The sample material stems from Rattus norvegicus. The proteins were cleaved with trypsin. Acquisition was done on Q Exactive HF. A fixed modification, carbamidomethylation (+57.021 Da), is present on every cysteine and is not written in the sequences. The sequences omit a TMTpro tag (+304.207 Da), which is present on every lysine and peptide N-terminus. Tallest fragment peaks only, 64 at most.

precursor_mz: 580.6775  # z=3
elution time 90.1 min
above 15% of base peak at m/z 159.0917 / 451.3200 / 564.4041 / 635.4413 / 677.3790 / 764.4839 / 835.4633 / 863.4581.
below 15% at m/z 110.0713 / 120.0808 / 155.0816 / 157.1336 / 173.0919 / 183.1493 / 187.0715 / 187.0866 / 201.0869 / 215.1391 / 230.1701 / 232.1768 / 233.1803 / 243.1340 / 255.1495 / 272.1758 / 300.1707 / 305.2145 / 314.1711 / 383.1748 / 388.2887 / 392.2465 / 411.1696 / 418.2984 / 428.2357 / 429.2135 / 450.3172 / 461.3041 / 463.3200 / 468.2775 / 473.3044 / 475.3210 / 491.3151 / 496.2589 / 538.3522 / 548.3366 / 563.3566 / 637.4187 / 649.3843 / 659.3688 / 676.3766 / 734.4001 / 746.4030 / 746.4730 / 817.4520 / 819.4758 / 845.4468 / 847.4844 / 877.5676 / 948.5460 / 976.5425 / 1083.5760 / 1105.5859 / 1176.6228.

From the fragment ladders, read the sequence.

The precursor's neutral mass is 1739.011 Da, given m/z 580.6775 and charge 3+.

Starting from water plus a proton (19.018), the y series reads from the C-terminus:
y1 451.3200: +432.3022 = K(+304.21)
y2 564.4041: +113.0841 = L/I
y3 635.4413: +71.0372 = A
y4 764.4839: +129.0426 = E
y5 877.5676: +113.0837 = L/I
Between the last y ion and the whole peptide (MH+): 862.45 = an unresolved gap

b ions in order from the N-terminus, measured from a proton (1.007):
b1 392.2465: +391.2392 = S with the terminal +304.21
b2 491.3151: +99.0686 = V
b3 548.3366: +57.0215 = G
b4 677.3790: +129.0424 = E
b5 863.4581: +186.0791 = W
b6 976.5425: +113.0844 = L/I
b7 1105.5859: +129.0434 = E
b8 1176.6228: +71.0369 = A
Delta (MH+ - H2O - last b): 545.38 = a gap consistent with K(+304.21) + L/I

SVGEWLEAIK, calculated mass 1739.011 Da, is the peptide that was matched. Note that the steps do not separate L from I.

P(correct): 99%
Annotated peaks: 159.0917 imm W, 173.0919 internal EA-CO, 187.0715 internal GE, 201.0869 internal EA, 215.1391 internal LE-CO, 243.1340 internal LE, 272.1758 internal WL-CO, 300.1707 internal WL, 305.2145 whole tag, 314.1711 internal LEA, 392.2465 b1, 429.2135 internal EWL, 451.3200 y1, 463.3200 a2, 473.3044 b2-H2O, 491.3151 b2, 548.3366 b3, 564.4041 y2, 635.4413 y3, 649.3843 a4, 659.3688 b4-H2O, 677.3790 b4, 746.4730 y4-H2O, 764.4839 y4, 835.4633 a5, 845.4468 b5-H2O, 863.4581 b5, 877.5676 y5, 948.5460 a6, 976.5425 b6, 1105.5859 b7, 1176.6228 b8